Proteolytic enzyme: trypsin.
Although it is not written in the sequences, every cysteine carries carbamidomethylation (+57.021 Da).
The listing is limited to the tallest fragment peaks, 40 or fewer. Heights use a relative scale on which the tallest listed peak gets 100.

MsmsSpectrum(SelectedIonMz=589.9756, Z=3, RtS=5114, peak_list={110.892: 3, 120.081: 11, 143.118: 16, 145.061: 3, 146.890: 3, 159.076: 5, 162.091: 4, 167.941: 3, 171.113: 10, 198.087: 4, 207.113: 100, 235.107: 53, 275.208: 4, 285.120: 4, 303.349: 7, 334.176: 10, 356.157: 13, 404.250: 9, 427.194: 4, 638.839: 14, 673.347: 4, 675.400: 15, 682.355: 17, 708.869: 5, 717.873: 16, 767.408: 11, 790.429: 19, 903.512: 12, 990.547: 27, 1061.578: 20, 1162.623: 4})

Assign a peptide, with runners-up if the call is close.
SFVASGGTASLDSAIEKK (prob. 99%)

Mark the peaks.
{"a2": 207.113, "b2": 235.107, "y9": 990.547, "y10": 1061.578, "y7": 790.429, "y14++": 682.355, "VA-CO internal": 143.118, "y15++": 717.873, "y6": 675.400, "y13++": 638.839, "y8": 903.512, "y16++": 767.408, "imm. F": 120.081, "b3": 334.176, "VA internal": 171.113, "y3": 404.250, "AS internal": 159.076, "y15-H2O++": 708.869, "y2": 275.208, "y14-H2O++": 673.347, "y11": 1162.623, "SG internal": 145.061}

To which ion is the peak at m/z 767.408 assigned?
m/z 767.408 represents y16++, namely the last 16 residues (VASGGTASLDSAIEKK), charge 2+.

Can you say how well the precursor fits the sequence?
The error is 0.0 ppm relative to the theoretical m/z of 589.9756.